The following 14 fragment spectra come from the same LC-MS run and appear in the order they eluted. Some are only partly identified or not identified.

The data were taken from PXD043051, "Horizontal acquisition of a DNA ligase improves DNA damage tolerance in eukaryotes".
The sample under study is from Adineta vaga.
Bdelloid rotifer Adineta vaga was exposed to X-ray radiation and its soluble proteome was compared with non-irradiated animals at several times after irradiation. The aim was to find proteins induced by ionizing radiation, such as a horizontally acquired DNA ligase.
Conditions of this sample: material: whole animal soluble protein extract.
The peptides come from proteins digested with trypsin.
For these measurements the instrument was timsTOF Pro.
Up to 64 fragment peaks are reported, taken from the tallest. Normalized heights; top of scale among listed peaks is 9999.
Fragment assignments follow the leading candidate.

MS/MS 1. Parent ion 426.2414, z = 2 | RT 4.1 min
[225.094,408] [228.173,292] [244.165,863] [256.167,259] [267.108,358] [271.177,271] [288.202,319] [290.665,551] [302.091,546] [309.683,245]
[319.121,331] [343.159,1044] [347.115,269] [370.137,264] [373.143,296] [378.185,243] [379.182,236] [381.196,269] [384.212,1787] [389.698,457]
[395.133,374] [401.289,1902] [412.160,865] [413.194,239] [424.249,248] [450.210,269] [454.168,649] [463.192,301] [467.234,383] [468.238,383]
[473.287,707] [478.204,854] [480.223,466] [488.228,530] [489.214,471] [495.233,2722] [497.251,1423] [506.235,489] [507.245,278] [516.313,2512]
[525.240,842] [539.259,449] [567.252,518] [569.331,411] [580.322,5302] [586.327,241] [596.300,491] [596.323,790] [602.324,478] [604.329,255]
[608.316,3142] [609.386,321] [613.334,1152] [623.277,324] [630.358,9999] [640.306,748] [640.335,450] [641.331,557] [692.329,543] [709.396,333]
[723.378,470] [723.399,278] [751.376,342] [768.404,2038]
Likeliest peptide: no reliable match

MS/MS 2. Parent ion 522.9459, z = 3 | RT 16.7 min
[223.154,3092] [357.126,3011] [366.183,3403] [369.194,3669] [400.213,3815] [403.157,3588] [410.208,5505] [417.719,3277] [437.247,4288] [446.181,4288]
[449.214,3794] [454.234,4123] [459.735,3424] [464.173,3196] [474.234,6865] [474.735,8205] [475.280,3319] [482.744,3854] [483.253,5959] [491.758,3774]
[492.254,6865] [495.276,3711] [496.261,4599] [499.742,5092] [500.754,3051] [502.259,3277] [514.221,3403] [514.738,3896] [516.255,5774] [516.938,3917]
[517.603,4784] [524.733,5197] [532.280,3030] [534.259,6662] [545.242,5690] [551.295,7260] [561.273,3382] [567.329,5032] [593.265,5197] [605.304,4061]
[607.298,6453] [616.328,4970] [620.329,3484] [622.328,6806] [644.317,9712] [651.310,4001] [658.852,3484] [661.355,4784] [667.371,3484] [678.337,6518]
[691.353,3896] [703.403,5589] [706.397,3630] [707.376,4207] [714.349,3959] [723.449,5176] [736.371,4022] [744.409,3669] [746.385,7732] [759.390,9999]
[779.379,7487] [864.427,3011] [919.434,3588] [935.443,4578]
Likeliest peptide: no reliable match

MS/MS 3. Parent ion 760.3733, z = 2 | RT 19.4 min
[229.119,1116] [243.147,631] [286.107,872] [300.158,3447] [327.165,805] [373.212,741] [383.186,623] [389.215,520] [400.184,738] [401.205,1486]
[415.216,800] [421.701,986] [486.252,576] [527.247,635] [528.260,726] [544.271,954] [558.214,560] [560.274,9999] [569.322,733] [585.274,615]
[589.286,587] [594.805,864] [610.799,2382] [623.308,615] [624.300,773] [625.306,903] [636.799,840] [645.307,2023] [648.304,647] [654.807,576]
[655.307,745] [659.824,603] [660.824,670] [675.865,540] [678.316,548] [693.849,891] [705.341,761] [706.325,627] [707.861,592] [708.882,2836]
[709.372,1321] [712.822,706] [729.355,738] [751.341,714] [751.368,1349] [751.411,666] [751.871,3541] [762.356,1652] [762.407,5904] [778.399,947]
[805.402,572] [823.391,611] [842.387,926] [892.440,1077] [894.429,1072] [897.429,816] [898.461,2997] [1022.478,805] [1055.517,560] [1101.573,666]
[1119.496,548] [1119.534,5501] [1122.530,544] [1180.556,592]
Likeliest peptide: unidentified

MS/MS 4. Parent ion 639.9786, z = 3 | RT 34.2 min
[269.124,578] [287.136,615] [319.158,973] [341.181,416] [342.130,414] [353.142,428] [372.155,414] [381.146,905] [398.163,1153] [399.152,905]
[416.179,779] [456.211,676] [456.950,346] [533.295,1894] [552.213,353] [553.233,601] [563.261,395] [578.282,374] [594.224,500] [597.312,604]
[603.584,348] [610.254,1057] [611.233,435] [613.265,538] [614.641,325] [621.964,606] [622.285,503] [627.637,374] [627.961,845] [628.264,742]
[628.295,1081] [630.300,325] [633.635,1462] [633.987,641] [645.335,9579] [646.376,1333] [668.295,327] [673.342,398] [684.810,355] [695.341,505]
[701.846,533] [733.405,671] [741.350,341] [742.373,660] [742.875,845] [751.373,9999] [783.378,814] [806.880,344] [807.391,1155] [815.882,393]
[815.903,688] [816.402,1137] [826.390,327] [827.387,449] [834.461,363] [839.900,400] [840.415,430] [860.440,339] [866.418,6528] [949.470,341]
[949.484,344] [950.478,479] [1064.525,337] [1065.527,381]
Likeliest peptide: no reliable match

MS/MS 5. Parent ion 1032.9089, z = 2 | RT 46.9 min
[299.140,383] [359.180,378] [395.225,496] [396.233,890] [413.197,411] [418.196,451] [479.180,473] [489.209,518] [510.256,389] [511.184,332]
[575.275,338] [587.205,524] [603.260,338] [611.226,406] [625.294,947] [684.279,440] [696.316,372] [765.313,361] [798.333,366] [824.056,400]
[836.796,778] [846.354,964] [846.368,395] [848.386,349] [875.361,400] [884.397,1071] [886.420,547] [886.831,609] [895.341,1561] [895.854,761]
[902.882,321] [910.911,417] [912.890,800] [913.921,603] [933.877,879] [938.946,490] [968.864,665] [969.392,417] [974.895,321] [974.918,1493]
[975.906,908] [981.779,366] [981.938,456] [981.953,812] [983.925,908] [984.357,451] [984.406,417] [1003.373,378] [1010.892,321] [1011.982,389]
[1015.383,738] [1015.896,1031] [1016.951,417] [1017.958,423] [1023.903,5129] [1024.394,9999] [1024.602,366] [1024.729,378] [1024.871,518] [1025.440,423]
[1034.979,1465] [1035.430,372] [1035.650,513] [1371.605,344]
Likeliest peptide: no peptide assigned

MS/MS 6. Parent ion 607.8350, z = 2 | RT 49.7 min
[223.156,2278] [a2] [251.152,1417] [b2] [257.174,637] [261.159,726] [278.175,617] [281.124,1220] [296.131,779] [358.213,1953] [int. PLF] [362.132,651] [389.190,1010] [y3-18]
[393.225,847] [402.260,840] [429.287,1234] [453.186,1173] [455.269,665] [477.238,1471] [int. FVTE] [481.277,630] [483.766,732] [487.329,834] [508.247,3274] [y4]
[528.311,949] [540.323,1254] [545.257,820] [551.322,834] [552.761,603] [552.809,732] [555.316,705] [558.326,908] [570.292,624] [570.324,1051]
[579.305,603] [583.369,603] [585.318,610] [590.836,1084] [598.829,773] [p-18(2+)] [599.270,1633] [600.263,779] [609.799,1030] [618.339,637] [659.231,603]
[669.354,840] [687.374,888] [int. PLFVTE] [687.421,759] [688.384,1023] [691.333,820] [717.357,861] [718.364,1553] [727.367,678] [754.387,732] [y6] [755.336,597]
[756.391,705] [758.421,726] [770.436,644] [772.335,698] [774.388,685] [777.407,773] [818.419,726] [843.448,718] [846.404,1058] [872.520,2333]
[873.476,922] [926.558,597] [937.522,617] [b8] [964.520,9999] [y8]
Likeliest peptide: HIPLFVTEMK
Posterior probability: 0.60
Lower-ranked matches: none of these (confidence 0.40)

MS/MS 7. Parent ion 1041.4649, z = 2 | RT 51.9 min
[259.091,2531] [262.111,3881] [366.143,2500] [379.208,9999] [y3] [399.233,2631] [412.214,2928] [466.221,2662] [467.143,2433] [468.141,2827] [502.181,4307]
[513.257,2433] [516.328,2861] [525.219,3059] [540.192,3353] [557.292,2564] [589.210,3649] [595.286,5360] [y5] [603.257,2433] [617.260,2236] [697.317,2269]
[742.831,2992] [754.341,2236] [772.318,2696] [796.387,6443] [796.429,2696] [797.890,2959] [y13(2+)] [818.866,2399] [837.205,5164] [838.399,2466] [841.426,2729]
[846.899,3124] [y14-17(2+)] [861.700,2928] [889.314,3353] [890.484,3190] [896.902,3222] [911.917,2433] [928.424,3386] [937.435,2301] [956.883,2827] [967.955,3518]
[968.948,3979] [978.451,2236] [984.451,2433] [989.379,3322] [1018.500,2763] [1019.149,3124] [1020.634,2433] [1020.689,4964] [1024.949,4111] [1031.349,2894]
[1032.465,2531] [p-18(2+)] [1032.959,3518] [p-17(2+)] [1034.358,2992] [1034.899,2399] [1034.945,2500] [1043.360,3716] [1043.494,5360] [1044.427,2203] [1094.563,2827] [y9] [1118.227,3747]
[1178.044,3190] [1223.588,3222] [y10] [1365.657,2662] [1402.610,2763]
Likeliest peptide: DEQDEEIEKEELTDGFR
Posterior probability: 0.70
Lower-ranked matches: none of these (confidence 0.30)

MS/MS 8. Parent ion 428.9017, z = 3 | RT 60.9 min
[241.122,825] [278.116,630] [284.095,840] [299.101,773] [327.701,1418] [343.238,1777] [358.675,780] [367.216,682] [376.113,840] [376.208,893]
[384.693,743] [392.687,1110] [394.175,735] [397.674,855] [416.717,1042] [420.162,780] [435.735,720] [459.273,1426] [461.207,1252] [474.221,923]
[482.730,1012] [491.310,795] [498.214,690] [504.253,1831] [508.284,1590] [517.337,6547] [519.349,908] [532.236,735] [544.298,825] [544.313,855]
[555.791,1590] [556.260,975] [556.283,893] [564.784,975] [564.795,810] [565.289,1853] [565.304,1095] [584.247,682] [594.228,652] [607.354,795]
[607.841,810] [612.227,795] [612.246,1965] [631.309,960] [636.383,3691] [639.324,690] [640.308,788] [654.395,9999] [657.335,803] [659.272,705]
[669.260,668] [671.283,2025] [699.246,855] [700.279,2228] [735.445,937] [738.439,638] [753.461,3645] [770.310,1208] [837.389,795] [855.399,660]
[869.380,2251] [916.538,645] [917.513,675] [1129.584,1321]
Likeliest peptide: no reliable match

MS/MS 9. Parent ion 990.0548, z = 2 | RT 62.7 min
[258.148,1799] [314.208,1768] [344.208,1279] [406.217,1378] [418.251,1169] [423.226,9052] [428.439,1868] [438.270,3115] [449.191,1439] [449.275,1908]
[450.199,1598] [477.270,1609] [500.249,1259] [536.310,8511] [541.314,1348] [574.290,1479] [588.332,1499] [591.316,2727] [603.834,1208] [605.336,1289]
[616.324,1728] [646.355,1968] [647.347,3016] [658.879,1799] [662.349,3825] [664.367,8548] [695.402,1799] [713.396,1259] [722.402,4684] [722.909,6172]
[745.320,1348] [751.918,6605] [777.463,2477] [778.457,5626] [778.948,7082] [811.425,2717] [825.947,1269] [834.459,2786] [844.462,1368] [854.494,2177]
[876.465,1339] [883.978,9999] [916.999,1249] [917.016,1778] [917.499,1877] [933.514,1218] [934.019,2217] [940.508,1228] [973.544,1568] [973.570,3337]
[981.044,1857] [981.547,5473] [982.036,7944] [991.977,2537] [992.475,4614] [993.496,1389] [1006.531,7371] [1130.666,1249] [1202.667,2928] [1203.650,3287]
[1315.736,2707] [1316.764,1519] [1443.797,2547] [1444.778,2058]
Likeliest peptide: no peptide assigned

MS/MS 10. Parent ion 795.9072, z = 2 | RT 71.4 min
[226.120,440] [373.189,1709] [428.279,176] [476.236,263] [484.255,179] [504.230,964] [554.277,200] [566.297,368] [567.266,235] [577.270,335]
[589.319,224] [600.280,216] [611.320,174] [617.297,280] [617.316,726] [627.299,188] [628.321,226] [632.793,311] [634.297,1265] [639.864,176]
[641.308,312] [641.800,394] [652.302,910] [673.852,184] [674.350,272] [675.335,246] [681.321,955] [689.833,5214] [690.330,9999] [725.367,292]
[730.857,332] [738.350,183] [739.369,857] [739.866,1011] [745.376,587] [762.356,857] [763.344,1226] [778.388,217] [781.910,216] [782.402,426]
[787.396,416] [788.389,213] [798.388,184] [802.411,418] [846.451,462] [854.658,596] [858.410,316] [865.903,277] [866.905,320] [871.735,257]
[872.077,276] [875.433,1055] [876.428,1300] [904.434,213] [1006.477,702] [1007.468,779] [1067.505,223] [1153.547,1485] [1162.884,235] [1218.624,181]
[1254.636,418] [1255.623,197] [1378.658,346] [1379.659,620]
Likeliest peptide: not identified

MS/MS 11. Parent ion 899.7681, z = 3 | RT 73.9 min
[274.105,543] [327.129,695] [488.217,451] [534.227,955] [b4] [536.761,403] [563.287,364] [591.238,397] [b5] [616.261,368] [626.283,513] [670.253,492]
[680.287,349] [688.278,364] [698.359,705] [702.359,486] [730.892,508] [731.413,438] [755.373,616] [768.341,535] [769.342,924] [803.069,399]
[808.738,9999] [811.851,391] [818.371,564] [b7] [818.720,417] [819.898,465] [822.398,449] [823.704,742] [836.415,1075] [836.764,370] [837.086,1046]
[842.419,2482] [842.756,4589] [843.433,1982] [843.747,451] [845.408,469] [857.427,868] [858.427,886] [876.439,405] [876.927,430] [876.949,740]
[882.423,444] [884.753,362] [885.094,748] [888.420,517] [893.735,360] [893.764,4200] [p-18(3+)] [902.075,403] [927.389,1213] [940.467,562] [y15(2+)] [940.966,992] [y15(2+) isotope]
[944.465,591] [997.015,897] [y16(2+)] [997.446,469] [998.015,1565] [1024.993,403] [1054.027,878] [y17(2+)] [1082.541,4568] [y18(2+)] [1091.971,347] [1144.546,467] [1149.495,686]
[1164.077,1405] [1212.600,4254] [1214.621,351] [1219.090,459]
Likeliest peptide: EQEFGNITDLQKRPHELEDQDR
Posterior probability: 0.35
Lower-ranked matches: none of these (confidence 0.65)

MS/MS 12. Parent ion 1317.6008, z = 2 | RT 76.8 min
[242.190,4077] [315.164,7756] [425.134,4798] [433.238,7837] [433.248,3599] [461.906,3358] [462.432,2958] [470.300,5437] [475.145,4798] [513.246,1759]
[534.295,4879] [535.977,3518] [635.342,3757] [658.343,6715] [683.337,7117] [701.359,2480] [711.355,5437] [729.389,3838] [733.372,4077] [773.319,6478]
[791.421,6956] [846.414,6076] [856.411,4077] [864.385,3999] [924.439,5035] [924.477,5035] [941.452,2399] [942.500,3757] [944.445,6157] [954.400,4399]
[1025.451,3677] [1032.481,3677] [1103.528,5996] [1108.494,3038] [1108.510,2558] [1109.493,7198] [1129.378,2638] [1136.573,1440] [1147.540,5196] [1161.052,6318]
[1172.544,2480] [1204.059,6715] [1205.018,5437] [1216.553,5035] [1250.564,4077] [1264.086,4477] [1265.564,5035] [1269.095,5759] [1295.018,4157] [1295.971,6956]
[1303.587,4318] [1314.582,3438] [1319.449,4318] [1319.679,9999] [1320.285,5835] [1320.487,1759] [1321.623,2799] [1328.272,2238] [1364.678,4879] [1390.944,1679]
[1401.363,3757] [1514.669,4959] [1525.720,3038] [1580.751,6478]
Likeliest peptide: unidentified

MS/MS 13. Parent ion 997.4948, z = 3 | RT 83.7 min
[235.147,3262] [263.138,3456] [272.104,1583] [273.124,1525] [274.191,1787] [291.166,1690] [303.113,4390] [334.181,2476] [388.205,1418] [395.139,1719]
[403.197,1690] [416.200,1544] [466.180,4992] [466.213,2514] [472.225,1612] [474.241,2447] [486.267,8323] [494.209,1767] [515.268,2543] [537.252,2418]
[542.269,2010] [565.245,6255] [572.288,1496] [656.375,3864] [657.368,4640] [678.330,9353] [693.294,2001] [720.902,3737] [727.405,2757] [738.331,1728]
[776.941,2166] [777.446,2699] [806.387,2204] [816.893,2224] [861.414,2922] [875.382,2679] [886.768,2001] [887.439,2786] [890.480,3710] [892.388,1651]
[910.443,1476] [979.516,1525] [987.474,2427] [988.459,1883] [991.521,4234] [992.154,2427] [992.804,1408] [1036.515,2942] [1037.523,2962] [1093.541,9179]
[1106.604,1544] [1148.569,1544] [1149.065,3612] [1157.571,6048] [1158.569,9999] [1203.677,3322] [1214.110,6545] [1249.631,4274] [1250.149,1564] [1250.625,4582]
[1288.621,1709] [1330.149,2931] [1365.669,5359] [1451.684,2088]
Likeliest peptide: unknown

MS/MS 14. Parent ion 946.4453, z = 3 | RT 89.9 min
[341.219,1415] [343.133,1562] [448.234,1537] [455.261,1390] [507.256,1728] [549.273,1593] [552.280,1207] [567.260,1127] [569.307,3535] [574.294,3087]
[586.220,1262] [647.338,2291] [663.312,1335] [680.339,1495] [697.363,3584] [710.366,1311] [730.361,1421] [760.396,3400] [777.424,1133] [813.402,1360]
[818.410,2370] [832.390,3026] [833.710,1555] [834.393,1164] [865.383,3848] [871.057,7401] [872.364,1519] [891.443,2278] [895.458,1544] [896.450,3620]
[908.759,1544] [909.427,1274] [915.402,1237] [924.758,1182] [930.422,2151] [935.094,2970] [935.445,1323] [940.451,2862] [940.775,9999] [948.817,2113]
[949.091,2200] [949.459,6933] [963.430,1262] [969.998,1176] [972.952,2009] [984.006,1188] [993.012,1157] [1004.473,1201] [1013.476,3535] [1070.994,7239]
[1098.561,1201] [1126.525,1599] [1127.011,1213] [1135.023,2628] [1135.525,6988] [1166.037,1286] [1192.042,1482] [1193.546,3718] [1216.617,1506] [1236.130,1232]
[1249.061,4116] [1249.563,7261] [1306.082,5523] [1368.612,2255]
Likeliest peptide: not identified